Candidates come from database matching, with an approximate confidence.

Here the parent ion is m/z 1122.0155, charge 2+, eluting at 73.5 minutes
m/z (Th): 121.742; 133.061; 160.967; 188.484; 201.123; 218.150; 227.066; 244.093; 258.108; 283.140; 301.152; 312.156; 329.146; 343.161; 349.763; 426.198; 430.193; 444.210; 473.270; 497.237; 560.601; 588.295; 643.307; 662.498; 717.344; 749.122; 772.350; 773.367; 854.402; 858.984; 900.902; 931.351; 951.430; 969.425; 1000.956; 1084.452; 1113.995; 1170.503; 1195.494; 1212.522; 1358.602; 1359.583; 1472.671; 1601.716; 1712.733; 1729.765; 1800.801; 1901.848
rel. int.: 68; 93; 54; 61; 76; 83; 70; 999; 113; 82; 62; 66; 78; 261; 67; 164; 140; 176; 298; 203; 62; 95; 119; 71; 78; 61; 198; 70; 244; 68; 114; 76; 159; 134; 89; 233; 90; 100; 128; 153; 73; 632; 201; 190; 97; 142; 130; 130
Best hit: DQVTAQEIFQDNHEDGPTAK - 99%
Modifications: none
Error: +1.2 ppm
Bond coverage: 11 of 19
Source protein: X-ray repair cross-complementing protein 5 (XRCC5, P13010)
Protein positions: 546-565
Taxon: Homo sapiens
Measured neutral mass: 2242.016 Da
Ions assigned: 218.15 (y2), 473.27 (y5), 588.30 (y6), 717.34 (y7), 854.40 (y8), 1358.60 (y12), 244.09 (b2), 343.16 (b3), 444.21 (b4), 643.31 (b6), 772.35 (b7), 201.12 (y2-NH3), 951.43 (y9-NH3), 227.07 (b2-NH3), 426.20 (b4-H2O), 497.24 (b5-H2O), 258.11 (internal-QE), 283.14 (internal-TAQ-H2O), 301.15 (internal-TAQ), 329.15 (internal-AQE), 430.19 (internal-TAQE)

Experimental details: organism=Homo sapiens. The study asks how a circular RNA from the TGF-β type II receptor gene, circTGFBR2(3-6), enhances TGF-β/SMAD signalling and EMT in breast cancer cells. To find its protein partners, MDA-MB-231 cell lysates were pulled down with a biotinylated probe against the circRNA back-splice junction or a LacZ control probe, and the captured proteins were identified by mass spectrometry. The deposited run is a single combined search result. RNA pull-down with biotinylated probes and streptavidin beads from MDA-MB-231 lysate; on-bead trypsin digestion; nano C18 LC-MS/MS (120 min gradient) on Orbitrap Exploris 480, data-dependent top 20 HCD. Proteins were subjected to digestion with trypsin. These are HCD spectra acquired on Orbitrap Exploris 480.